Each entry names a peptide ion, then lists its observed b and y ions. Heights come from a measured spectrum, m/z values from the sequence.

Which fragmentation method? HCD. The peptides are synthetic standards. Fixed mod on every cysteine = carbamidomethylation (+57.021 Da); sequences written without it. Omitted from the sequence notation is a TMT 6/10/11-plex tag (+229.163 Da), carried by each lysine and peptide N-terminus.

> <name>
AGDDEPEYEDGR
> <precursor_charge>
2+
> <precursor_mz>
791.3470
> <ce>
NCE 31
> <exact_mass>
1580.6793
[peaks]
[175.1190,6%] (y1)
[232.1404,100%] (y2)
[301.2073,10%] (b1)
[347.1674,14%] (y3)
[358.2288,3%] (b2)
[473.2557,39%] (b3)
[476.2100,2%] (y4)
[588.2827,60%] (b4)
[639.2733,17%] (y5)
[717.3253,43%] (b5)
[814.3781,2%] (b6)
[865.3687,35%] (y7)
[943.4206,23%] (b7)
[994.4113,35%] (y8)
[1106.4840,8%] (b8)
[1109.4382,24%] (y9)
[1224.4651,2%] (y10)
[1235.5265,12%] (b9)
[1281.4866,9%] (y11)
[1350.5535,51%] (b10)
[1407.5750,5%] (b11)
//

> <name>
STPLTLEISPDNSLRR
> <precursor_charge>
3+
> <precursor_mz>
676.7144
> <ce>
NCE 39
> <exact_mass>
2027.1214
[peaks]
[175.1190,91%] (y1)
[266.1717,6%] (y4^2)
[317.2022,32%] (b1)
[323.1932,59%] (y5^2)
[331.2201,5%] (y2)
[418.2499,100%] (b2)
[429.2330,21%] (y7^2)
[444.3041,4%] (y3)
[472.7491,13%] (y8^2)
[515.3027,4%] (b3)
[529.2911,11%] (y9^2)
[531.3362,3%] (y4)
[628.3867,87%] (b4)
[645.3791,21%] (y5)
[650.3544,5%] (y11^2)
[729.4344,97%] (b5)
[805.9467,6%] (y14^2)
[842.5185,28%] (b6)
[857.4588,13%] (y7)
[944.4908,10%] (y8)
[971.5611,44%] (b7)
[1057.5748,7%] (y9)
[1186.6174,4%] (y10)
//

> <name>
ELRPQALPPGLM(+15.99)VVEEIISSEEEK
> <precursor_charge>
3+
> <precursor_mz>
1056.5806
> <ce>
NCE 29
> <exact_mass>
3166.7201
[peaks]
[359.2128,3%] (b1)
[376.2757,23%] (y1)
[505.3183,18%] (y2)
[519.3189,11%] (b7^2)
[567.8453,10%] (b8^2)
[616.3716,3%] (b9^2)
[628.3979,5%] (b3)
[634.3609,21%] (y3)
[644.8824,5%] (b10^2)
[701.4244,17%] (b11^2)
[763.4035,18%] (y4)
[774.9421,37%] (b12^2)
[824.4763,38%] (b13^2)
[850.4355,45%] (y5)
[874.0105,41%] (b14^2)
[924.5464,7%] (b6)
[937.4676,95%] (y6)
[1003.0531,82%] (b16^2)
[1037.6305,54%] (b7)
[1050.5516,100%] (y7)
[1059.5951,70%] (b17^2)
[1066.0557,40%] (y17^2)
[1116.1372,36%] (b18^2)
[1159.6532,17%] (b19^2)
[1163.6357,27%] (y8)
[1267.6906,8%] (b21^2)
[1292.6783,24%] (y9)
[1332.2118,3%] (b22^2)
[1396.7332,6%] (b23^2)
[1401.8416,6%] (b11)
[1421.7209,31%] (y10)
[1520.7893,15%] (y11)
[1619.8577,4%] (y12)
//

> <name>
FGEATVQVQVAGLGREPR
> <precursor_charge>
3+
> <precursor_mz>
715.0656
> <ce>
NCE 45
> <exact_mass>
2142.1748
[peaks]
[175.1190,44%] (y1)
[272.1717,100%] (y2)
[364.2141,1%] (y6^2)
[377.2386,13%] (b1)
[401.2143,5%] (y3)
[428.2434,2%] (y8^2)
[434.2601,11%] (b2)
[541.8069,1%] (y10^2)
[557.3154,2%] (y4)
[563.3027,54%] (b3)
[591.3411,1%] (y11^2)
[614.3369,2%] (y5)
[634.3398,58%] (b4)
[727.4210,1%] (y6)
[735.3875,88%] (b5)
[784.4424,6%] (y7)
[790.9470,2%] (y15^2)
[834.4559,35%] (b6)
[855.4796,8%] (y8)
[871.9912,1%] (b15^2)
[883.9790,2%] (y17^2)
[954.5479,5%] (y9)
[962.5145,36%] (b7)
[985.0389,1%] (b17^2)
[1061.5829,7%] (b8)
[1082.6066,5%] (y10)
[1181.6749,3%] (y11)
[1189.6415,3%] (b9)
[1309.7335,2%] (y12)
//